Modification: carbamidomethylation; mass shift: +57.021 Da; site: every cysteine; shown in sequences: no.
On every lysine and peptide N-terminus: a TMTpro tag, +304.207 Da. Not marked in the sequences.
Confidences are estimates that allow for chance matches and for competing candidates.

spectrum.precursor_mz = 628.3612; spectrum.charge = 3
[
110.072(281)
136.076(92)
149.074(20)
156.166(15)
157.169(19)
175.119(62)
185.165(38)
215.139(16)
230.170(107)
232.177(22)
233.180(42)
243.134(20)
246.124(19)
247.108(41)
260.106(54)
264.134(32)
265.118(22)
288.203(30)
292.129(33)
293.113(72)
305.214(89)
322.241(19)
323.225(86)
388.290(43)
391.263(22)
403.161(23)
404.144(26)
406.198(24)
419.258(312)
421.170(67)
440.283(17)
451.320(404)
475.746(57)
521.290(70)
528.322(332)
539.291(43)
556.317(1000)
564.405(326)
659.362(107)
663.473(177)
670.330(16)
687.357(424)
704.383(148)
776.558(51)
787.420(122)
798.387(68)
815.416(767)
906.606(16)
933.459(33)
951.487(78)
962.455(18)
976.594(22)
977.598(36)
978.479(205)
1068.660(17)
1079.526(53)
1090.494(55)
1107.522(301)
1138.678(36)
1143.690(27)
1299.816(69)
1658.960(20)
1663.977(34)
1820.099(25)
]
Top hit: NHMQYEIVIK
Certainty: 0.99
Modified residues: only the fixed ones; Calculated monoisotopic mass: 1882.0632 Da; Precursor error: -0.8 ppm; Share of listed intensity explained: 81%; Bond coverage: 9 of 9; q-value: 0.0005; Source protein: Inter-alpha-trypsin inhibitor heavy chain H1 (ITIH1, P19827); Protein positions: 171-180; Order not shown by the fragments: none
Fragment annotation: immonium H = 110.072; immonium Y = 136.076; int EI-CO = 215.139; int EI = 243.134; int MQ = 260.106; int QY-CO = 264.134; int YE-CO = 265.118; int QY = 292.129; int YE = 293.113; intact tag = 305.214; a1 = 391.263; int QYE-H2O = 403.161; int YEI = 406.198; b1 = 419.258; int QYE = 421.170; y1 = 451.320; a2 = 528.322; b2-NH3 = 539.291; b2 = 556.317; y2 = 564.405; a3 = 659.362; y3 = 663.473; b3-NH3 = 670.330; b3 = 687.357; y4 = 776.558; a4 = 787.420; b4-NH3 = 798.387; b4 = 815.416; b5 = 978.479; y6 = 1068.660; a6 = 1079.526; b6-NH3 = 1090.494; b6 = 1107.522

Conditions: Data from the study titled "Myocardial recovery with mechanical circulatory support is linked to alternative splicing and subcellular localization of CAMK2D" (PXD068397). The sample was obtained from Homo sapiens. Enzyme: trypsin. Note that the instrument was Q Exactive HF-X. Fragment peaks have been charge-reduced to 1+ wherever their charge could be determined.